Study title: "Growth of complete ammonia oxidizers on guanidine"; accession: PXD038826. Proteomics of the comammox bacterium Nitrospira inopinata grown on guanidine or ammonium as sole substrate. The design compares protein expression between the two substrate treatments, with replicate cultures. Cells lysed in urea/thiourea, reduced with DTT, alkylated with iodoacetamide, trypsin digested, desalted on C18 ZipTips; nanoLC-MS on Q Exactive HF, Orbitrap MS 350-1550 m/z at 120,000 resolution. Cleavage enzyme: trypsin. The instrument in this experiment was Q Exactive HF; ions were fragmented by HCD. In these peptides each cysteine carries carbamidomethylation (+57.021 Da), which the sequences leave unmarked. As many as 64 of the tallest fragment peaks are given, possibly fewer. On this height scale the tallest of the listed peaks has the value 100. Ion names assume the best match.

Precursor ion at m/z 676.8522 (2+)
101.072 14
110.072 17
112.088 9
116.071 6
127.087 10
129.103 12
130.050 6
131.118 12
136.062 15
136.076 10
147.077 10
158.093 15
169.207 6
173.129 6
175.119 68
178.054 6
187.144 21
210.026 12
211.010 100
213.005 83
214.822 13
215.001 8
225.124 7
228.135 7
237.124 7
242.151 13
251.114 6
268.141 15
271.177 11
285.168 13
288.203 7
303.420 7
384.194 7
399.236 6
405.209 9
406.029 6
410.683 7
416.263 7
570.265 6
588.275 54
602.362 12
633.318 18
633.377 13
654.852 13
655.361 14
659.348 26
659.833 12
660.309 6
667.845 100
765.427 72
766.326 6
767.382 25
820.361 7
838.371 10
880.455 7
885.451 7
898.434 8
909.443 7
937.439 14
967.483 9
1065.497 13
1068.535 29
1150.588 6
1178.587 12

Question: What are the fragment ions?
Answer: 667.85 precursor-H2O^2, 765.43 y6, 175.12 y1, 588.28 b5, 1068.54 y9, 158.09 y1-NH3, 268.14 b2-NH3, 937.44 b8, 101.07 a1, 1065.50 b9, 285.17 b2, 242.15 internal QL, 602.36 y5, 1178.59 b10, 271.18 y2-NH3, 838.37 b7, 136.08 imm(Y), 967.48 y8, 112.09 imm(R-NH3), 820.36 b7-H2O, 909.44 a8, 288.20 y2, 228.14 internal VQ, 416.26 y3, 410.68 b7-H2O^2, 880.46 y7, 570.27 b5-H2O, 399.24 y3-NH3, 1150.59 a10

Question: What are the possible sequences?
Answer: QRTSDYSVQLR
Confidence: near certain